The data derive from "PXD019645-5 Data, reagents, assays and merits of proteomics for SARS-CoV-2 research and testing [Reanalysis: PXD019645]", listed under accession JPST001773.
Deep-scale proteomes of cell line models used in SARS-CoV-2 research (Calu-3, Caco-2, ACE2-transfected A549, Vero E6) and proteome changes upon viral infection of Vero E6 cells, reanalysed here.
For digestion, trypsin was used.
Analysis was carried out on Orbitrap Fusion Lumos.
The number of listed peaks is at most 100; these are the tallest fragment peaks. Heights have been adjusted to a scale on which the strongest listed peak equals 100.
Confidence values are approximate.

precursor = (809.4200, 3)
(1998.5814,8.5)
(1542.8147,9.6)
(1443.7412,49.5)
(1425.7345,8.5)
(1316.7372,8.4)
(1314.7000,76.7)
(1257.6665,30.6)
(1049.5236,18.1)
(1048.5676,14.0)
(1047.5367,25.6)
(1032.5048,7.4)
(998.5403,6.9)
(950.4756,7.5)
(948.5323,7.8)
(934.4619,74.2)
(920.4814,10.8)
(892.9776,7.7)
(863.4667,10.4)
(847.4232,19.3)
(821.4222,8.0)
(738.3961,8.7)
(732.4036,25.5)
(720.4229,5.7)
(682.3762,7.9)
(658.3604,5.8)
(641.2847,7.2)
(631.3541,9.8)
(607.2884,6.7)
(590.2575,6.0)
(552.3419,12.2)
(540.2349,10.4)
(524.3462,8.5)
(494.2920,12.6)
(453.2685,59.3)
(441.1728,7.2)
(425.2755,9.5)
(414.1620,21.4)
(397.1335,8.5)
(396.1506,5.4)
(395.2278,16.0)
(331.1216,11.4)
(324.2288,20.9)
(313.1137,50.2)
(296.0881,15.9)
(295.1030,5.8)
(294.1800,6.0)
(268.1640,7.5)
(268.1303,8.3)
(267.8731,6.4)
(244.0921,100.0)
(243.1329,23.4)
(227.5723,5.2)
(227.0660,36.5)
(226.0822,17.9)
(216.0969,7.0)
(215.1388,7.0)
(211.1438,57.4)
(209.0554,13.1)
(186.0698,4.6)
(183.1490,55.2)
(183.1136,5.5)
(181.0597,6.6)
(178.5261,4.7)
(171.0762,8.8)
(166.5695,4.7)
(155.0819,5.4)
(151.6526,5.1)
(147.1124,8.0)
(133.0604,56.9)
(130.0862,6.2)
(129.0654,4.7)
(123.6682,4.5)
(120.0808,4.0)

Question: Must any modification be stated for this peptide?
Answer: No, none to report.

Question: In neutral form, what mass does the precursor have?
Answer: Evaluating 3 × (m/z − 1.00728) gives 2425.238 Da.

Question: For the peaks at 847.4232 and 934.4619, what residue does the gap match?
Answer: For a gap of 87.0387, the match is serine (S), with residue mass 87.0320.

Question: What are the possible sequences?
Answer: DQSTPIIEVEGPLLSDTHVTFK
Probability: 99%
Could also be: -

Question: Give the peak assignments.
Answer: 120.0808 = imm F, 130.0862 = y1-NH3, 147.1124 = y1, 155.0819 = int(GP), 183.1490 = int(PI-CO), 211.1438 = int(PI), 215.1388 = int(IE-CO), 216.0969 = a2, 226.0822 = b2-H2O, 227.0660 = b2-NH3, 243.1329 = int(IE), 244.0921 = b2, 268.1640 = int(GPL), 294.1800 = y2, 313.1137 = b3-H2O, 324.2288 = int(PII), 331.1216 = b3, 395.2278 = y3, 414.1620 = b4-H2O, 425.2755 = int(TPII), 441.1728 = int(SDTH), 453.2685 = int(PIIE), 494.2920 = y4, 631.3541 = y5, 732.4036 = y6, 847.4232 = y7, 892.9776 = y16^2+, 934.4619 = y8, 1047.5367 = y9, 1048.5676 = y19^2+, 1257.6665 = y11, 1314.7000 = y12, 1425.7345 = y13-H2O, 1443.7412 = y13, 1542.8147 = y14

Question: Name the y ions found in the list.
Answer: y1, y2, y3, y4, y5, y6, y7, y8, y9, y11, y12, y13, y14, y16 and y19.